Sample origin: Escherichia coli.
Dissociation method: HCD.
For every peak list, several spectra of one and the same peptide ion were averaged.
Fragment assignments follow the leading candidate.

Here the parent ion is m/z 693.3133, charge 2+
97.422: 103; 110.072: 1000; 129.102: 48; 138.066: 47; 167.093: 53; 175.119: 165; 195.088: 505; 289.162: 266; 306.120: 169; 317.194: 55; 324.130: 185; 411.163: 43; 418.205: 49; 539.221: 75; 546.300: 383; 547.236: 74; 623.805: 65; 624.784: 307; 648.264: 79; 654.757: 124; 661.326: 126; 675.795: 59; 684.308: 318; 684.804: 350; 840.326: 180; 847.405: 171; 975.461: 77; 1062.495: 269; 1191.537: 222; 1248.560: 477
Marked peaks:
175.119	y1
289.162	y2
418.205	y3
546.300	y4
661.326	y5
847.405	y6
975.461	y7
1062.495	y8
1191.537	y9
1248.560	y10
624.784	y10(2+)
195.088	b2
324.130	b3
411.163	b4
539.221	b5
840.326	b7
306.120	b3-H2O
167.093	a2
684.308	prec-H2O(2+)
684.804	prec-NH3(2+)
110.072	Imm-H
Peptide: HGESQWN[+0.9840]KENR
Conf.: high, 99%
Modifications: deamidation on N7
Calculated monoisotopic mass: 1384.6120 Da
Protein's organism: Escherichia coli
Order taken from the database: none